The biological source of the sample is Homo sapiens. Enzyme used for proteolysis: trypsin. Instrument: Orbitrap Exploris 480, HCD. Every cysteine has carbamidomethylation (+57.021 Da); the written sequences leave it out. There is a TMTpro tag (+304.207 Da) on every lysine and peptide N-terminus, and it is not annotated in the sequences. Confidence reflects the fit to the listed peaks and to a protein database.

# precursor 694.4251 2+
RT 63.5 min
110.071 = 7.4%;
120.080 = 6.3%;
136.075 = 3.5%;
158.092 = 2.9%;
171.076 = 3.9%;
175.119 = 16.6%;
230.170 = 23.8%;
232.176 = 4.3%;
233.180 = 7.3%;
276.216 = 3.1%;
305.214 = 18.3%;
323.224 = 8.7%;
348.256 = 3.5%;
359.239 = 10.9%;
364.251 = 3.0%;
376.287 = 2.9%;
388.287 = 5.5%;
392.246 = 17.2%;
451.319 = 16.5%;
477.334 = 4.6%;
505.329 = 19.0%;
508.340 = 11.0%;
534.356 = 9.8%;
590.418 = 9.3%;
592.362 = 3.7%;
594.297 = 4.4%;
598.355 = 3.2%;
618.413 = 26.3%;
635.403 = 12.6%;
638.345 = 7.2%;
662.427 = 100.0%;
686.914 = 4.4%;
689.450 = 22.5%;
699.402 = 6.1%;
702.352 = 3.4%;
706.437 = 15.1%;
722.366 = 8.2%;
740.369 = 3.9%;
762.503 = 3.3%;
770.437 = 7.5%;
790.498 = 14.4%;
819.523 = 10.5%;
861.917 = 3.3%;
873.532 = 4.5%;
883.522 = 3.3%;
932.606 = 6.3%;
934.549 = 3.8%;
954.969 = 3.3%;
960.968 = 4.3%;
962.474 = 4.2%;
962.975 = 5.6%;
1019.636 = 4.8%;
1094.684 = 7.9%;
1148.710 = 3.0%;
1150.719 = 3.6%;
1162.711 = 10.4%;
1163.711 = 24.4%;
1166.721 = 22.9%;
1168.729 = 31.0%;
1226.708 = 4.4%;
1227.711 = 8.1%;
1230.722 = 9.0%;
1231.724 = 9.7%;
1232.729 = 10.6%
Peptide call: SLLATM(ox)K (prob. 99%)
Chemical formula: C49[13C]14H112N10[15N]4O17S | Calculated monoisotopic mass: 1386.8402 Da | Mass error: -3.3 ppm | Matched intensity: 50% | Backbone bonds with an ion: 6 of 6 | Source protein: Desmoplakin (DSP, P15924) | Location: 823-829 | Residues the ladder does not order: none
Fragment annotation:
m/z 305.214: intact tag
m/z 364.251: a1
m/z 392.246: b1
m/z 451.319: y1
m/z 477.334: a2
m/z 505.329: b2
m/z 534.356: y2-CH4SO
m/z 590.418: a3
m/z 598.355: y2
m/z 618.413: b3
m/z 635.403: y3-CH4SO
m/z 662.427: prec-CH4SO^2+
m/z 689.450: b4
m/z 699.402: y3
m/z 706.437: y4-CH4SO
m/z 762.503: a5
m/z 770.437: y4
m/z 790.498: b5
m/z 819.523: y5-CH4SO
m/z 873.532: b6-CH4SO
m/z 883.522: y5
m/z 932.606: y6-CH4SO